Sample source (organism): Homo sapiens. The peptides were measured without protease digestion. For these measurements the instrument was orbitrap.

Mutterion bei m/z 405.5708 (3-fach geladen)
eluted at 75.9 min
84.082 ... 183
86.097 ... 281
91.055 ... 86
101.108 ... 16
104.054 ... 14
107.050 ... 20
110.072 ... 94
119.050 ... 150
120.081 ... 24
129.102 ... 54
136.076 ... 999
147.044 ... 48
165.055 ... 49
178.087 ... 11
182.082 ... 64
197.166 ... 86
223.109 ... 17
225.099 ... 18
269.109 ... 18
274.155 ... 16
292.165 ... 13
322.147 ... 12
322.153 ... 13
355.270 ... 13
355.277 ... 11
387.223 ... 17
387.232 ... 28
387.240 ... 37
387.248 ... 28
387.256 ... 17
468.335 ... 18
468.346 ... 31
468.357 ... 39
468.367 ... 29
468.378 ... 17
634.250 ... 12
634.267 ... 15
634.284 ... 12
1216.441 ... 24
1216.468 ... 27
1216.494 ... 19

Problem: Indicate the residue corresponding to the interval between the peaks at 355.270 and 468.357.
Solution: That is a gap of 113.087, so it matches leucine or isoleucine (L/I) (residue mass 113.084).

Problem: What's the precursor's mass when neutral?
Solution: 1213.691 Da, calculated as (m/z − 1.00728) × 3.

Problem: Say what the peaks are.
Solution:
182.08: y1 +Y
269.11: y4^2 +SHM
634.27: y5 +P
355.27: b3 +KLI
468.36: b4 +L
101.11: a1
225.10: SH internal
322.15: PSH internal
84.08: immonium K-NH3
86.10: immonium L/I
104.05: immonium M
110.07: immonium H
136.08: immonium Y

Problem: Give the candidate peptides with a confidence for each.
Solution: KLILLPSHMY [99%]

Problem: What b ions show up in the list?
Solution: b3 and b4.